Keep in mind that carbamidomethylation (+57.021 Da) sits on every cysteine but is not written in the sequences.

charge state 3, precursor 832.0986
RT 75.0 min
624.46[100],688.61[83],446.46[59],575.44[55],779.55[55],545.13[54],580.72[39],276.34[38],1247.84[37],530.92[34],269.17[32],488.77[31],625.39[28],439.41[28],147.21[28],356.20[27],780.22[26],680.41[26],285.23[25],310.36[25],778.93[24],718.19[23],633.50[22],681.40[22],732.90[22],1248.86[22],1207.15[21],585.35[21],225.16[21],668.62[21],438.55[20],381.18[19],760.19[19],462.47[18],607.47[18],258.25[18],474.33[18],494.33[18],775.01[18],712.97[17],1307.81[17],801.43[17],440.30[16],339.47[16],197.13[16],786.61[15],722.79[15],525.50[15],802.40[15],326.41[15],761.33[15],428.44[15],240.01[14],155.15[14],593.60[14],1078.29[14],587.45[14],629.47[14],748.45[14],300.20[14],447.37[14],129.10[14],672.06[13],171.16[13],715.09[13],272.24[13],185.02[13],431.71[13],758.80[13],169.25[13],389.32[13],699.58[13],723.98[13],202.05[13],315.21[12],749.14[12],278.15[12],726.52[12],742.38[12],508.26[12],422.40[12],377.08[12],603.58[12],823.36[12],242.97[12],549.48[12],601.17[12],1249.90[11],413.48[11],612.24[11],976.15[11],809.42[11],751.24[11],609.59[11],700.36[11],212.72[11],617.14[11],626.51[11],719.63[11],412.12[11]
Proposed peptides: {"SHLVN(deam)EVPVLASPDLLSEVSEMK": "low", "SHLVNEVPVLASPDLLSEVSEMK picked at isotope +1": "very low"}
Precursor neutral mass: 2493.274 Da
Identified fragments for the first candidate:
| m/z | ion |
|---|---|
| 624.46 | y11^2 or b12^2 |
| 580.72 | b11^2 |
| 1247.84 | b12 or y11 |
| 488.77 | b9^2 |
| 439.41 | b8^2 |
| 147.21 | y1 |
| 310.36 | a3 |
| 225.16 | b2 |
| 760.19 | y14^2 |
| 494.33 | y4 |
| 197.13 | a2 |
| 278.15 | y2 |
| 809.42 | y7 |

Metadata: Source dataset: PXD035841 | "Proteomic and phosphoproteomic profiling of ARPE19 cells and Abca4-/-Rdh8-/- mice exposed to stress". The study covers Homo sapiens and Mus musculus. The sample: genotype: Abca4-/-Rdh8-/- double knockout; material: retina. Proteins were subjected to digestion with trypsin. Precursors were fragmented using HCD; instrument: Orbitrap Fusion Lumos. Fragment masses are of low resolution, good to about 0.5 m/z.